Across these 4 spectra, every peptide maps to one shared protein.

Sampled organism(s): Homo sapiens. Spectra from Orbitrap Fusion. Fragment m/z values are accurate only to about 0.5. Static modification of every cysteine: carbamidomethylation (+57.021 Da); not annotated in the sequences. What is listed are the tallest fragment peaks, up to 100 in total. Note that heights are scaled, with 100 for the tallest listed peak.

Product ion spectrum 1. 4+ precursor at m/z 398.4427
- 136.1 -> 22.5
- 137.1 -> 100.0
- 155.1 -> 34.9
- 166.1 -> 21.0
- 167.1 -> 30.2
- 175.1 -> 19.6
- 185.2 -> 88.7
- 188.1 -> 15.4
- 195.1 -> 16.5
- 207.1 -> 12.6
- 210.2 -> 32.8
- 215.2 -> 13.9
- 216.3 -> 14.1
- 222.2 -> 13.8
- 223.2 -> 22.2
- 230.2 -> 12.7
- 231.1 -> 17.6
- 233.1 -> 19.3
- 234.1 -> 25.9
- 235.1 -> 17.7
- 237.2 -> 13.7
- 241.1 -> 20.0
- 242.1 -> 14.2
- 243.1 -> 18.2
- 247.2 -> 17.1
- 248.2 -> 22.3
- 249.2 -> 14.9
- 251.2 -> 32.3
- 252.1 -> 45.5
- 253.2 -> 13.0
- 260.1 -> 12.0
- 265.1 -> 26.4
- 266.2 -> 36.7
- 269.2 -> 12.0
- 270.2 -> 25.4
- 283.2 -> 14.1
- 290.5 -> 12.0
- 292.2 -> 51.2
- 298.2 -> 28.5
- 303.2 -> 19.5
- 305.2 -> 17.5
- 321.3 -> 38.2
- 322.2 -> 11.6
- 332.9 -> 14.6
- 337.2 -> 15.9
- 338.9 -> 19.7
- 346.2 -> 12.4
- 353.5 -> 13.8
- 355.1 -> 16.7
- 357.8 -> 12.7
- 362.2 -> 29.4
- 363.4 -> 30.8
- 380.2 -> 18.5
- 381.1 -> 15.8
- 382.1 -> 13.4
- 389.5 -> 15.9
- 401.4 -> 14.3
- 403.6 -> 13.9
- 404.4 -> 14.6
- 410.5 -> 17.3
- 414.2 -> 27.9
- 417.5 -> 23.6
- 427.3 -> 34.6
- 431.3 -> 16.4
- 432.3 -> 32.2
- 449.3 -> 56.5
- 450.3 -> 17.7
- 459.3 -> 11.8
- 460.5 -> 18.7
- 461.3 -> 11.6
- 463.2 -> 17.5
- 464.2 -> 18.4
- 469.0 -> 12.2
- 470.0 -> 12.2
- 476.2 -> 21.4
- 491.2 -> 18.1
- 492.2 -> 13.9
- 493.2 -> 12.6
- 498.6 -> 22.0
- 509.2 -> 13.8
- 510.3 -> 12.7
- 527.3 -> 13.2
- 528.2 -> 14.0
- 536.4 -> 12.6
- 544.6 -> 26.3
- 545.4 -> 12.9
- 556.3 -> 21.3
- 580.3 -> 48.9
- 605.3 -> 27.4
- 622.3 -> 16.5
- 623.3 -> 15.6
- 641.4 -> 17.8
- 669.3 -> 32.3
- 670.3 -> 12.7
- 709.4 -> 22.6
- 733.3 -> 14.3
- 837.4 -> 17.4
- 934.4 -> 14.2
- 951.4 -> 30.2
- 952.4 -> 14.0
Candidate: MEELHNQEMQK(+8.01)R(+10.01) [0.99]
Ion assignments: 167.1 y1-H2O, 185.2 y1, 233.1 a2, 243.1 b2-H2O, 303.2 y2-H2O, 321.3 y2, 431.3 y3-H2O, 432.3 y3-NH3, 449.3 y3, 450.3 y3+i, 476.2 y7(2+), 580.3 y4, 622.3 b5-H2O, 709.4 y5, 837.4 y6, 951.4 y7, 952.4 y7+i

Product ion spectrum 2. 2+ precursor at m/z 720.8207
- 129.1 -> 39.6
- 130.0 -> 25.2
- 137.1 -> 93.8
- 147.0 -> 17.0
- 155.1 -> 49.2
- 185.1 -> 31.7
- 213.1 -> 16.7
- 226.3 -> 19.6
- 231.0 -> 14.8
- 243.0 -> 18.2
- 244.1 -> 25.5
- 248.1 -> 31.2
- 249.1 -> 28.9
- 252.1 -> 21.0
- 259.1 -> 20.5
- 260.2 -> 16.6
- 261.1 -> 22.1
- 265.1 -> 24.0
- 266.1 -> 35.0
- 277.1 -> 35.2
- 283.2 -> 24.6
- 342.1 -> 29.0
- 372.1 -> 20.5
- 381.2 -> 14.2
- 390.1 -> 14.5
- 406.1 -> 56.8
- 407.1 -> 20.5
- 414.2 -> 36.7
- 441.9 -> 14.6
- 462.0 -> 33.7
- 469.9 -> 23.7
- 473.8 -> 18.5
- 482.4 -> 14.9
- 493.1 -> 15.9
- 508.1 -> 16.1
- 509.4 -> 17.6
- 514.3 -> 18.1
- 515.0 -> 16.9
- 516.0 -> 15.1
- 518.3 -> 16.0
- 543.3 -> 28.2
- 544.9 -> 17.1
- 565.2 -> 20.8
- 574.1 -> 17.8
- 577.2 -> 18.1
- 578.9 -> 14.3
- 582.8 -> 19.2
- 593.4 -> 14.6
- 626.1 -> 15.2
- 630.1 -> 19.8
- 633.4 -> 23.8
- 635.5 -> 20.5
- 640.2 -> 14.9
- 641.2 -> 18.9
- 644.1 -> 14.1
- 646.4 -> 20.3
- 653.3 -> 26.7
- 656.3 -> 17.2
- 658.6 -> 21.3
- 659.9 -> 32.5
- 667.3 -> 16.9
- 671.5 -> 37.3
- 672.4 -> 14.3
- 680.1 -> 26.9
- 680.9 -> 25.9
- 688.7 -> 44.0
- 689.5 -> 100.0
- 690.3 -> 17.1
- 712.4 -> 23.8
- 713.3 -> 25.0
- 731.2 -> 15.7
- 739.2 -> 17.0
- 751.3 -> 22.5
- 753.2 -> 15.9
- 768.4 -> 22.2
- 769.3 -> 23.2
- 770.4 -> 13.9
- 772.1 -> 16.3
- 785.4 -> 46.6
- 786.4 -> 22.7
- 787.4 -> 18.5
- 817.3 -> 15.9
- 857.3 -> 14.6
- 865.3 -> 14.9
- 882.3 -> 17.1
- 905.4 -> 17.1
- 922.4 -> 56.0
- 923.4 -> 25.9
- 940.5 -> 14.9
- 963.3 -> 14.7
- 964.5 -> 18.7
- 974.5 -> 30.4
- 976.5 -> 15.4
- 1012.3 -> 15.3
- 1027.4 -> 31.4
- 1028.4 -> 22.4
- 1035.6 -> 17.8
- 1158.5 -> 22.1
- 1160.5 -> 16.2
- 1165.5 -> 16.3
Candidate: M(+15.99)EELHNQEMQK(+8.01) [0.99]
Ion assignments: 137.1 y1-H2O, 155.1 y1, 259.1 b2-H2O, 265.1 y2-H2O, 266.1 y2-NH3, 277.1 b2, 283.2 y2, 406.1 b3, 407.1 b3+i, 414.2 y3, 462.0 y7(2+), 518.3 y8(2+), 543.3 y4, 582.8 y9(2+), 653.3 y5-H2O, 656.3 b5, 671.5 y5, 672.4 y5+i, 785.4 y6, 786.4 y6+i, 905.4 y7-NH3, 922.4 y7, 923.4 y7+i, 1027.4 b8, 1028.4 b8+i, 1035.6 y8, 1158.5 b9

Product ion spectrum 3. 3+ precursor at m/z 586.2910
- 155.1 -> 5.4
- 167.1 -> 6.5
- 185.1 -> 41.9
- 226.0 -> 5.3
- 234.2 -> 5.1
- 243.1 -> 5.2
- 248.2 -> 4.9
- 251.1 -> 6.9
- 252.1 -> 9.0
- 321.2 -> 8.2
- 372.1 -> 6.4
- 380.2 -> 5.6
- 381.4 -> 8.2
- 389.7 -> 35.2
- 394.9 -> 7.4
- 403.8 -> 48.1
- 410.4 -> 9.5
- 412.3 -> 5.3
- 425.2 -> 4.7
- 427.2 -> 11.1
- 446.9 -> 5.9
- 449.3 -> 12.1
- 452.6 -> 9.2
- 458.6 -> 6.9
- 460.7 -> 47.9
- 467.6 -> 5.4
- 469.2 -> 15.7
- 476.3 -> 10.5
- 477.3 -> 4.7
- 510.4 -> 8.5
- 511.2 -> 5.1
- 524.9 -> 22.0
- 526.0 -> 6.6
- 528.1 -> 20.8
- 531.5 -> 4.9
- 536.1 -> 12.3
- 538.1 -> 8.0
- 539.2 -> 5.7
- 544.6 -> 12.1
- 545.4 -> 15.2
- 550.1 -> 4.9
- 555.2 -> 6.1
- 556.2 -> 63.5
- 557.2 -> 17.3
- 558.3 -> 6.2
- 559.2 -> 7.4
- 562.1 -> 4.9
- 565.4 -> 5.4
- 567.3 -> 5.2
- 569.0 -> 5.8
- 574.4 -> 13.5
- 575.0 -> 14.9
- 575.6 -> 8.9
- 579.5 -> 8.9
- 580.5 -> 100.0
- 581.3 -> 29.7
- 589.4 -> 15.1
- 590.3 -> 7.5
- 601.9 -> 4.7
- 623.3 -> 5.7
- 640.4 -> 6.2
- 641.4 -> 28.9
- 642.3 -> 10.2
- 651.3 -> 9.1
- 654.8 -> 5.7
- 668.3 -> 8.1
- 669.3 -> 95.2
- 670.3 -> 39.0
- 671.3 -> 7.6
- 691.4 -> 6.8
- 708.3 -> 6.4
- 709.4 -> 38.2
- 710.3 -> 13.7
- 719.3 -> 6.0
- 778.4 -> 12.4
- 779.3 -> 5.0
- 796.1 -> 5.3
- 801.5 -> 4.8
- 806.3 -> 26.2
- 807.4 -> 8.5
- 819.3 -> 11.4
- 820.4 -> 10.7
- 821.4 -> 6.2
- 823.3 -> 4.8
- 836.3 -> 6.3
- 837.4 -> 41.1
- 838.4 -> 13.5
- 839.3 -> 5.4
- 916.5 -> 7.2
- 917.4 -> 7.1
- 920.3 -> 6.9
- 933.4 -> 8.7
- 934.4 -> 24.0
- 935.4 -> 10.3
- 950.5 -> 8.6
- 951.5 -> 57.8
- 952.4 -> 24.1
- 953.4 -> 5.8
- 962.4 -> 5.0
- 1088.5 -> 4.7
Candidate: R(+10.01)MEELHNQEMQK(+8.01)R(+10.01) [0.99]
Ion assignments: 167.1 y1-H2O, 185.1 y1, 321.2 y2, 403.8 b6(2+), 410.4 y6-H2O(2+), 427.2 b3, 449.3 y3, 460.7 b7(2+), 476.3 y7(2+), 524.9 b8(2+), 538.1 b4-H2O, 544.6 y8(2+), 556.2 b4, 557.2 b4+i, 580.5 p-H2O(3+), 589.4 b9(2+), 651.3 b5-H2O, 654.8 b10(2+), 669.3 b5, 670.3 b5+i, 691.4 y5-H2O, 709.4 y5, 710.3 y5+i, 806.3 b6, 807.4 b6+i, 837.4 y6, 838.4 y6+i, 920.3 b7, 934.4 y7-NH3, 935.4 y7-NH3+i, 951.5 y7, 952.4 y7+i, 1088.5 y8

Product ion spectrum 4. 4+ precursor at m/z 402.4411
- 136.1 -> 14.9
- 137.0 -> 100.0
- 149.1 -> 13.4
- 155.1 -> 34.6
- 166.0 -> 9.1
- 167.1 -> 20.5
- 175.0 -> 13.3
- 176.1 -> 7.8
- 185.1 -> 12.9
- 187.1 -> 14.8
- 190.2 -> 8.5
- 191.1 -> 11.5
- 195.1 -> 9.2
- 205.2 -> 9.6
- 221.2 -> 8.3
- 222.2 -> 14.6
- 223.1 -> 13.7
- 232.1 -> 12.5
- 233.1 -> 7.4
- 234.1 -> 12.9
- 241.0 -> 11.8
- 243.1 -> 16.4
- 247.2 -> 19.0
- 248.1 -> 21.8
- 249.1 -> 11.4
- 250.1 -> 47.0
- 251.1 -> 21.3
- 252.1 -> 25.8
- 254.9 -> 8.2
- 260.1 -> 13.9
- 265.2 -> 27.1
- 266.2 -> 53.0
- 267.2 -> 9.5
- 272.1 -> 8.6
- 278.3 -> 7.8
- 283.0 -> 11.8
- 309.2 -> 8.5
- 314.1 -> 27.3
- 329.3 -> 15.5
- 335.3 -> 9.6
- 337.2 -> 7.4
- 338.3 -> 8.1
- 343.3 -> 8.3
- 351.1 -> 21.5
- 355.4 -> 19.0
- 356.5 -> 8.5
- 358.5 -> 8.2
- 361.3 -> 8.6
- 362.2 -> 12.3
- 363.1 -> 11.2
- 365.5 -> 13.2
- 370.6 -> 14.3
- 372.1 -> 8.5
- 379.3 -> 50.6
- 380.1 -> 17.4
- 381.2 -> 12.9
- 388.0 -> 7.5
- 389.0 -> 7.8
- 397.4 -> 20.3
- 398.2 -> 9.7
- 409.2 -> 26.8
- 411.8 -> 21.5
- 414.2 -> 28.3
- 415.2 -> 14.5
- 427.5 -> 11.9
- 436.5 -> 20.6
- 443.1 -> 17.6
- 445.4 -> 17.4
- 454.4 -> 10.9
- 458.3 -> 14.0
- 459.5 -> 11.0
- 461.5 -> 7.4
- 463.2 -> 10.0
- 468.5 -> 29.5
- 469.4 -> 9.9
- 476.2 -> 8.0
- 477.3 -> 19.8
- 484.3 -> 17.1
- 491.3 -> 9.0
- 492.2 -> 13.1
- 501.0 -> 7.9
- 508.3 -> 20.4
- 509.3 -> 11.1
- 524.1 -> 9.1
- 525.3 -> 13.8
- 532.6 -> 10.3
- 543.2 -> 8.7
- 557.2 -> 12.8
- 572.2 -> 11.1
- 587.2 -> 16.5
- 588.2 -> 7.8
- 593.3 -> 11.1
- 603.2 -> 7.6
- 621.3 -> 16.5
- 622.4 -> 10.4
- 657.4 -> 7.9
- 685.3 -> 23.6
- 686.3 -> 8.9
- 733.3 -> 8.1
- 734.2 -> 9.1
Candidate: R(+10.01)M(+15.99)EELHNQEMQK(+8.01) [0.99]
Ion assignments: 137.0 y1-H2O, 155.1 y1, 283.0 y2, 314.1 b2, 389.0 y9(3+), 411.8 b6(2+), 414.2 y3, 443.1 b3, 543.2 y4, 572.2 b4, 685.3 b5, 686.3 b5+i

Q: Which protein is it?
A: Splicing factor, proline- and glutamine-rich (SFPQ, P23246).

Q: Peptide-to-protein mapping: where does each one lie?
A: RMEELHNQEMQK (548-559), RMEELHNQEMQKR (548-560), MEELHNQEMQK (549-559), MEELHNQEMQKR (549-560).

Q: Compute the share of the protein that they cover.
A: 2% (13 of 707 residues).